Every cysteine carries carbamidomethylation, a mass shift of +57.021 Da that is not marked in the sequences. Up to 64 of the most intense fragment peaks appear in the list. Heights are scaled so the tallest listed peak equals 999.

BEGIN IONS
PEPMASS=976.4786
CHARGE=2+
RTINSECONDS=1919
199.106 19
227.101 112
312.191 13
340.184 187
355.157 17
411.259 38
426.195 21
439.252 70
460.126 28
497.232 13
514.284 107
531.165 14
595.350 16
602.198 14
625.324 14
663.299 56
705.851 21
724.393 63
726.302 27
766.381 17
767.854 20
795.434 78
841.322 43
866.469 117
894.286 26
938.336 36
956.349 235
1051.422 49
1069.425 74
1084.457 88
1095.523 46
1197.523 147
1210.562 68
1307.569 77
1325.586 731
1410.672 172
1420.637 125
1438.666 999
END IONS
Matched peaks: 514.284 y5; 595.350 b6; 724.393 b7; 795.434 b8; 866.469 b9; 1095.523 b12; 1210.562 b13; 1325.586 b14; 663.299 b14++; 1438.666 b15; 1307.569 b14-H2O; 1420.637 b15-H2O; 1410.672 a15; 199.106 int(PE-CO); 227.101 int(PE); 340.184 int(IPE); 355.157 int(PQE); 426.195 int(PQEA); 439.252 int(PELV); 497.232 int(PQEAA)
Match: AGIKPQEAAGGDDDIPELVG 0.90
Modified residues: none
Molecular formula: C83H134N22O32
Calculated mass: 1950.9535 Da
Precursor mass error: -5.5 ppm
Cleavages seen: 8 of 19
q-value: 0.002
Neutral mass: 1950.943 Da
Order not shown by the fragments: A1-Q6, G10-D12, P16-G20

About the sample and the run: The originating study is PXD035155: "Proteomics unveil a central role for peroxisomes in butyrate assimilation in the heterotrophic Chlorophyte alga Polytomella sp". Species: Polytomella sp. SAG 198.80. Experimental condition: strain: SAG 198.80; material: cells; medium: HAP medium with acetate (1 gC/L); time: exponential growth phase. Digestion: trypsin. For these measurements the instrument was Q Exactive HF.